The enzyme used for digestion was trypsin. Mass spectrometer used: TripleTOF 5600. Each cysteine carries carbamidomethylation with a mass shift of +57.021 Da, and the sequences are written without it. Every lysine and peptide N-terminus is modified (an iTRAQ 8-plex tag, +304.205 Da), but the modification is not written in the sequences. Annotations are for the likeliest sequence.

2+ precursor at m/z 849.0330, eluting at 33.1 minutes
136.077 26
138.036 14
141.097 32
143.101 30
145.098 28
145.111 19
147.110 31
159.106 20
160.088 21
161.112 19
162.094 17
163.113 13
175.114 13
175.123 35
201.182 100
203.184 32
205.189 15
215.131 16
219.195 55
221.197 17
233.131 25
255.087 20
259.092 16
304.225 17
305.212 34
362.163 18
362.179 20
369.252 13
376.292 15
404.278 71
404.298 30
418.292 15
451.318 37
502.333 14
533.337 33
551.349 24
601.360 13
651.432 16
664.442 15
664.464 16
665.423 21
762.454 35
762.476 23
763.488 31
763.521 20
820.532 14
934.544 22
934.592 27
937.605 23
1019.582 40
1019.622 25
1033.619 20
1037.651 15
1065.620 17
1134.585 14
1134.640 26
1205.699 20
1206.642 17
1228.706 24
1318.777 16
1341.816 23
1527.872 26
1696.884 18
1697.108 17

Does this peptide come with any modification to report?
No, nothing to report.

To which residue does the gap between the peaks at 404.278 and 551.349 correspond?
Taking the difference yields 147.071, in agreement with phenylalanine (F), residue mass 147.068.

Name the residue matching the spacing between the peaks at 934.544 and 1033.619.
Observed 99.075, residue mass 99.068, matched to valine (V).

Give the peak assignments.
305.212: whole tag
376.292: a(1)
404.278: b(1)
451.318: y(1)
533.337: b(2)-H2O
551.349: b(2)
651.432: y(3)
664.442: b(3)
762.476: y(4)-H2O
763.488: b(4)
820.532: b(5)
934.544: y(6)
1033.619: y(7)
1228.706: b(9)-H2O

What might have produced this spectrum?
VFLVGPESLK (prob. 99%)

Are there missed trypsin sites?
None.

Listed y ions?
y1, y3, y6 and y7.